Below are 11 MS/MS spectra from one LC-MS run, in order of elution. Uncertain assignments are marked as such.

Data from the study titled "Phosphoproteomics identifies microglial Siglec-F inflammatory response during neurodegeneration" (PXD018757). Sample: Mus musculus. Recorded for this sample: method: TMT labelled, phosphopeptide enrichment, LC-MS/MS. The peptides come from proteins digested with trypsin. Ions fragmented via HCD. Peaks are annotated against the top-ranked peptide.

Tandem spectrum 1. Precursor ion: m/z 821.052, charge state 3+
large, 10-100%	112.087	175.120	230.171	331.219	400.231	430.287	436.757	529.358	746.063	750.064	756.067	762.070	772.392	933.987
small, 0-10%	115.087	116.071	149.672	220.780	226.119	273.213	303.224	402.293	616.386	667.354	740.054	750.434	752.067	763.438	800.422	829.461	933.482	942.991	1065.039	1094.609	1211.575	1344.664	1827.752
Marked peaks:
y3+: 400.231
y1+: 175.120
cleaved tag: 230.171
b2+: 430.287
b3+: 529.358
b1+: 331.219
immonium R-NH3: 112.087
b4+: 616.386
y6-H3PO4+: 667.354
b7-H3PO4+: 829.461
y17-H2O+: 1827.752
a1+: 303.224
a2+: 402.293
Proposed peptides: {"(+229.16)-TVVSS(+79.97)GSAAGEGEVRPST(+79.97)PQR": "low, 45%", "(+229.16)-TVVSSGS(+79.97)AAGEGEVRPST(+79.97)PQR": "very low, 25%", "(+229.16)-TVVSS(+79.97)GSAAGEGEVRPS(+79.97)TPQR": "very low, 5%", "(+229.16)-TVVS(+79.97)SGSAAGEGEVRPST(+79.97)PQR": "very low, 5%", "none of these": "very low, 20%"}

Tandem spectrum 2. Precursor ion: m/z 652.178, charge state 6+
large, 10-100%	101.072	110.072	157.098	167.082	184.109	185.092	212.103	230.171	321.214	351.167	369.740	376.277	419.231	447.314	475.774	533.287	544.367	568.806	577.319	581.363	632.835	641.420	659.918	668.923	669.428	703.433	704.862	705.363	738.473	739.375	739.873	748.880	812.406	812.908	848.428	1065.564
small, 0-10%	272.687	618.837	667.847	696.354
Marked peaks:
b7++: 533.287
y3+: 544.367
internal PN: 212.103
b9++: 632.835
y4+: 641.420
cleaved tag: 230.171
b8++: 568.806
y5+: 738.473
immonium Q: 101.072
internal PS-H2O: 167.082
b5++: 419.231
y9-H3PO4++: 659.918
y10-H3PO4++: 703.433
y1+: 376.277
b13++ isotope: 812.908
internal PS: 185.092
y4++: 321.214
b11++ isotope: 705.363
immonium H: 110.072
b12-H2O++ isotope: 739.873
y2+: 447.314
internal PN-CO: 184.109
b13++: 812.406
b7+: 1065.564
b11++: 704.862
b6++: 475.774
b12-H2O++: 739.375
internal PS-CO: 157.098
y5++: 369.740
y3++: 272.687
b11-NH3++: 696.354
Proposed peptides: {"(+229.16)-REHANIDAQSGSQAPNPSTTISPGK(+229.16)S(+79.97)PPPAK(+229.16)": "medium, 65%", "(+229.16)-REHANIDAQSGSQAPNPSTTIS(+79.97)PGK(+229.16)SPPPAK(+229.16)": "very low, 20%", "none of these": "very low, 15%"}
Protein: NAD-dependent protein deacetylase sirtuin-2 (Sirt2, Q8VDQ8)
Species: Mus musculus

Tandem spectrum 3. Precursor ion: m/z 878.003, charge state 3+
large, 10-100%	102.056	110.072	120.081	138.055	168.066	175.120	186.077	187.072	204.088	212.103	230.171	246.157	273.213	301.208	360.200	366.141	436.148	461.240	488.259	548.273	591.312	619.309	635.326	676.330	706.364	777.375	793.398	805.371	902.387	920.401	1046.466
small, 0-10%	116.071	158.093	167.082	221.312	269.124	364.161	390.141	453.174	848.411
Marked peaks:
b7+: 920.401
y1+: 175.120
cleaved tag: 230.171
b4+: 619.309
y5+: 635.326
y7+: 793.398
b5+: 676.330
b6+: 805.371
y4+: 488.259
y2+: 246.157
b3+: 548.273
y3+: 360.200
internal PN: 212.103
a6+: 777.375
a1+: 273.213
internal GE: 187.072
b2+: 461.240
y6+: 706.364
b1+: 301.208
immonium F: 120.081
a4+: 591.312
b7-H2O+: 902.387
immonium E: 102.056
internal PNG: 269.124
y1-NH3+: 158.093
Proposed peptides: {"(+229.16)-AC(+57.02)SAGEDPNGSDS(+79.97)S(+79.97)DSAFQNAR": "low, 40%", "(+229.16)-AC(+57.02)SAGEDPNGS(+79.97)DS(+79.97)SDSAFQNAR": "very low, 30%", "(+229.16)-AC(+57.02)SAGEDPNGS(+79.97)DSS(+79.97)DSAFQNAR": "very low, 25%"}
Protein: Prickle-like protein 2 (Prickle2, Q80Y24)
Species: Mus musculus

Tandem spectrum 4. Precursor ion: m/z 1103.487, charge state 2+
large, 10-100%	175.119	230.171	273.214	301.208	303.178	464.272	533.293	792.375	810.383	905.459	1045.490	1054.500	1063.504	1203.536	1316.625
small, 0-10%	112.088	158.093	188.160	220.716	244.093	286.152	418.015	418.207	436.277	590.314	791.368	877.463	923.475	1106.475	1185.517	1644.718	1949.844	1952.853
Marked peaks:
y3+: 303.178
precursor-H3PO4++: 1054.500
b6-H3PO4+: 792.375
y15+: 1203.536
y16+: 1316.625
cleaved tag: 230.171
b1+: 301.208
y1+: 175.119
b3-H3PO4+: 533.293
b2+: 464.272
a1+: 273.214
b7-H3PO4+: 905.459
a2+: 436.277
y1-NH3+: 158.093
y14+: 1106.475
immonium R-NH3: 112.088
y3-NH3+: 286.152
y20-H3PO4+: 1644.718
b4-H3PO4+: 590.314
y15-H2O+: 1185.517
y4+: 418.207
internal GAD: 244.093
Proposed peptides: {"(+229.16)-AYS(+79.97)GSDLPSGTGSGGGGADGAR": "fairly high, 85%", "none of these": "very low, 15%"}
Mods: a TMT 6/10/11-plex tag on the N-terminus and phosphorylation on S3
Explained intensity: 84%
Bonds covered: 8 of 21
Protein: E3 ubiquitin-protein ligase ZNRF2 (Znrf2, Q71FD5)
Species: Mus musculus
Stretches of unproven order: S3-D6, S9-A18, G20-A21

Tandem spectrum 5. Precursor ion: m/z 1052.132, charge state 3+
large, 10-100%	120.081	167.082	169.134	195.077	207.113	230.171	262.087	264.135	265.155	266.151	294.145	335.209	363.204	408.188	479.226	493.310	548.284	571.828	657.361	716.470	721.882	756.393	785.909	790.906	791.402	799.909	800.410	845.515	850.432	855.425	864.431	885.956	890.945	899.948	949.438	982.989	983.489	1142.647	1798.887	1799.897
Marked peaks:
b13-H3PO4++: 899.948
b12-H3PO4++: 864.431
immonium F: 120.081
b3+: 845.515
cleaved tag: 230.171
b10-H3PO4++: 756.393
b8++: 657.361
b6++: 571.828
internal M(+15.99)N: 262.087
b11-H3PO4++ isotope: 800.410
b13-H3PO4+ isotope: 1799.897
b9++: 721.882
b11-H3PO4++: 799.909
y2+: 265.155
b6+: 1142.647
b2+: 716.470
b13-H3PO4+: 1798.887
Proposed peptides: {"(+229.16)-EK(+229.16)EPAEGNES(+79.97)SEAPS(+79.97)PVNAM(+15.99)NSFV": "medium, 65%", "(+229.16)-EK(+229.16)EPAEGNES(+79.97)SEAPSPVNAM(+15.99)NS(+79.97)FV": "very low, 15%", "(+229.16)-EK(+229.16)EPAEGNESS(+79.97)EAPS(+79.97)PVNAM(+15.99)NSFV": "very low, 5%"}
Protein: Neuronal cell adhesion molecule (Nrcam, Q810U4)
Species: Mus musculus

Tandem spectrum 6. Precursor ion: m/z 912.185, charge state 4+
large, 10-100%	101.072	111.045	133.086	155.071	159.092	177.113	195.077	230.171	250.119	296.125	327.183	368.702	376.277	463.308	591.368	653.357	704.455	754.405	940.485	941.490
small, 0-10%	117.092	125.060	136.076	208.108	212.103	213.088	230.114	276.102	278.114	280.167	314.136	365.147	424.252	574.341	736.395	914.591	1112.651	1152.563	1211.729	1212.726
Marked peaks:
y3+: 591.368
y2+: 463.308
cleaved tag: 230.171
y1+: 376.277
y4+: 704.455
b5+: 754.405
immonium W: 159.092
b5-H2O++: 368.702
immonium Q: 101.072
b6+: 940.485
internal PDT-H2O: 296.125
b4+: 653.357
b4++: 327.183
b5-H2O+: 736.395
b2+: 424.252
y9-H3PO4+ isotope: 1212.726
internal TQ-H2O: 212.103
b8+: 1152.563
internal PDT: 314.136
internal TQ: 230.114
internal PD: 213.088
y9-H3PO4+: 1211.729
y3-NH3+: 574.341
y8-H3PO4+: 1112.651
internal M(+15.99)Q: 276.102
y6+: 914.591
Proposed peptides: {"(+229.16)-GHTQTWPDTSS(+79.97)PEVM(+15.99)QTQVES(+79.97)PLLQSK(+229.16)": "low, 55%", "(+229.16)-GHTQTWPDTS(+79.97)SPEVM(+15.99)QTQVES(+79.97)PLLQSK(+229.16)": "very low, 15%", "(+229.16)-GHTQTWPDT(+79.97)SSPEVM(+15.99)QTQVES(+79.97)PLLQSK(+229.16)": "very low, 10%", "(+229.16)-GHTQTWPDTSSPEVM(+15.99)QT(+79.97)QVES(+79.97)PLLQSK(+229.16)": "very low, 5%", "none of these": "very low, 15%"}
Protein: Serine/arginine repetitive matrix protein 2 (Srrm2, Q8BTI8)
Species: Mus musculus

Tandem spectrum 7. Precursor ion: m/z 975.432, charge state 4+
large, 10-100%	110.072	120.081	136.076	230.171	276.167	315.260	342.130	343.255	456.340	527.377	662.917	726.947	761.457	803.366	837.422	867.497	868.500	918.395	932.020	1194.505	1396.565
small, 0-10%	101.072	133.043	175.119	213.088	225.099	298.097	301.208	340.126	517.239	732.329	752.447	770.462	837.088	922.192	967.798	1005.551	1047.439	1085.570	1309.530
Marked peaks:
y2+: 276.167
immonium H: 110.072
cleaved tag: 230.171
b3+: 527.377
b10-H3PO4++: 761.457
b2+: 456.340
b1+: 343.255
y8-H3PO4+: 803.366
b6+: 868.500
b8++: 662.917
y13-H3PO4+: 1396.565
immonium F: 120.081
y9-H3PO4+: 918.395
a1+: 315.260
b9++: 726.947
b12-H3PO4++: 867.497
y11-H3PO4+: 1194.505
b13-H3PO4++: 932.020
internal PED: 342.130
y1+: 175.119
y7-H3PO4+: 732.329
immonium C(cam): 133.043
y12-H3PO4+: 1309.530
y10-H3PO4+: 1047.439
b14-H3PO4++: 1005.551
y5-H3PO4+: 517.239
internal C(+57.02)H: 298.097
b15-H3PO4++: 1085.570
internal HSD: 340.126
internal HS: 225.099
immonium Q: 101.072
internal PD: 213.088
Proposed peptides: {"(+229.16)-LLAPEDVK(+229.16)QS(+79.97)PDEFC(+57.02)HSDFEDASQGS(+79.97)DTR": "fairly high, 85%", "(+229.16)-LLAPEDVK(+229.16)QS(+79.97)PDEFC(+57.02)HSDFEDAS(+79.97)QGSDTR": "very low, 15%"}
Mods: a TMT 6/10/11-plex tag on the N-terminus, a TMT 6/10/11-plex tag on K8, phosphorylation on S10, carbamidomethylation on C15 and phosphorylation on S26
Explained intensity: 90%
Bonds covered: 8 of 28
Protein: BTB/POZ domain-containing protein KCTD16 (Kctd16, Q5DTY9)
Species: Mus musculus
Stretches of unproven order: P4-D6, V7-K8, S10-D27

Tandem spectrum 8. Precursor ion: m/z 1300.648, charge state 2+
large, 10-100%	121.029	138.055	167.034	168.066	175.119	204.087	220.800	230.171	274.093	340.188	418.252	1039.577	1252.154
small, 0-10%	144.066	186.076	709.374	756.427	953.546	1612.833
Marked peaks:
cleaved tag: 230.171
y1+: 175.119
y9+: 1039.577
b2+: 418.252
y6+: 756.427
b4+: 709.374
Proposed peptides: {"(+229.16)-TSYQS(+79.97)LTELNDSPVPLELER": "low, 60%", "(+229.16)-TSYQSLT(+79.97)ELNDSPVPLELER": "very low, 25%", "none of these": "very low, 15%"}
Protein: Syntaxin-binding protein 5-like (Stxbp5l, Q5DQR4)
Species: Mus musculus

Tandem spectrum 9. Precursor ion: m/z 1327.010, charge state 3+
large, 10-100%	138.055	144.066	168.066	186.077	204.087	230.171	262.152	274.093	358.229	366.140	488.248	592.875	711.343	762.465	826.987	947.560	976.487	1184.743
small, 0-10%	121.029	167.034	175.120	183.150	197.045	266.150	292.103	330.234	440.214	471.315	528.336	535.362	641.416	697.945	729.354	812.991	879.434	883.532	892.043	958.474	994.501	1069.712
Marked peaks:
b7++: 592.875
b11++: 826.987
cleaved tag: 230.171
y10-H3PO4+: 976.487
y4+: 488.248
y7-H3PO4+: 711.343
b7+: 1184.743
b13++: 947.560
b1+: 358.229
y2+: 262.152
b10++: 762.465
b12++: 883.532
y9-H3PO4+: 879.434
internal PLND: 440.214
b2+: 471.315
y1+: 175.120
b9++: 697.945
b3+: 528.336
internal PPA: 266.150
b6++: 535.362
a1+: 330.234
b4+: 641.416
b6+: 1069.712
Proposed peptides: {"(+229.16)-QLGLAK(+229.16)DPLEEIQPLNDLDESQPPAPGS(+79.97)PESR": "fairly high, 95%"}
Mods: a TMT 6/10/11-plex tag on the N-terminus, a TMT 6/10/11-plex tag on K6 and phosphorylation on S28
Explained intensity: 53%
Bonds covered: 14 of 31
Protein: Microtubule-associated serine/threonine-protein kinase 3 (Mast3, Q3U214)
Species: Mus musculus
Stretches of unproven order: A5-K6, P8-L9, P14-S28, P29-E30

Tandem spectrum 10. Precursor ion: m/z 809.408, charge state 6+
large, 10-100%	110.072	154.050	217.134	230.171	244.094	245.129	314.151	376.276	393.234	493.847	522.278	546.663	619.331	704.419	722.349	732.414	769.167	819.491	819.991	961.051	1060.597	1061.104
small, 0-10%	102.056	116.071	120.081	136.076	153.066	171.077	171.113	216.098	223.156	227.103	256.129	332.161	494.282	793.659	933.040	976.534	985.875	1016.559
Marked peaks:
b4+: 732.414
cleaved tag: 230.171
b2+: 522.278
immonium H: 110.072
y10-H3PO4++ isotope: 819.991
b3+: 619.331
a4+: 704.419
internal PF-CO: 217.134
internal PFS-H2O: 314.151
y10-H3PO4++: 819.491
y15-H3PO4++ isotope: 1061.104
y4++: 493.847
y1+: 376.276
y13-H3PO4++: 961.051
b1+: 393.234
y15-H3PO4++: 1060.597
internal PF: 245.129
internal NE: 244.094
immonium E: 102.056
immonium F: 120.081
b6+: 976.534
internal PTG: 256.129
internal GI: 171.113
internal NE-CO: 216.098
a2+: 494.282
internal EP: 227.103
immonium Y: 136.076
internal PFS: 332.161
Proposed peptides: {"(+229.16)-YEPIPFSASM(+15.99)NESTPTGITDHIAQGPEPNLEES(+79.97)PK(+229.16)RK(+229.16)": "fairly high, 90%"}
Mods: a TMT 6/10/11-plex tag on the N-terminus, oxidation on M10, phosphorylation on S33, a TMT 6/10/11-plex tag on K35 and a TMT 6/10/11-plex tag on K37
Explained intensity: 82%
Bonds covered: 7 of 36
Protein: OCIA domain-containing protein 1 (Ociad1, Q9CRD0)
Species: Mus musculus
Stretches of unproven order: P5-F6, S7-S33, P34-R36

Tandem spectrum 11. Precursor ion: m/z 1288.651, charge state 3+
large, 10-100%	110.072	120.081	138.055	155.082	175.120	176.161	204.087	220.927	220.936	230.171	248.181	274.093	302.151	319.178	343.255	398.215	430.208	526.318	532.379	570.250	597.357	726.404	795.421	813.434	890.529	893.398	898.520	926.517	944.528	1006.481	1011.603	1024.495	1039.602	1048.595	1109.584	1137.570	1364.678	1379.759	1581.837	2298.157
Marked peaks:
b8-H3PO4+: 926.517
cleaved tag: 230.171
b9-H3PO4+: 1039.602
y11+: 1379.759
internal PGFQ: 430.208
b7-H3PO4+: 813.434
immonium F: 120.081
internal PG: 155.082
b8-H2O+: 1006.481
y2+: 532.379
y7-NH3+: 944.528
internal PGF: 302.151
b1+: 343.255
b9+: 1137.570
b4-H3PO4+: 526.318
y13+: 1581.837
y1+: 175.120
b7-H2O+: 893.398
y6+: 890.529
b5-H3PO4+: 597.357
a9+: 1109.584
b6-H3PO4+: 726.404
y20+: 2298.157
y8+: 1048.595
internal PTQGDA: 570.250
b8+: 1024.495
Proposed peptides: {"(+229.16)-LGGS(+79.97)AESLIPGFQPTQGDAFTTPSFSAGTAEK(+229.16)R": "fairly high, 90%"}
Mods: a TMT 6/10/11-plex tag on the N-terminus, phosphorylation on S4 and a TMT 6/10/11-plex tag on K32
Explained intensity: 78%
Bonds covered: 10 of 32
Protein: AP2-associated protein kinase 1 (Aak1, Q3UHJ0)
Species: Mus musculus
Stretches of unproven order: G2-L8, P10-Q13, P14-F20, P23-F25, S26-A27, G28-E31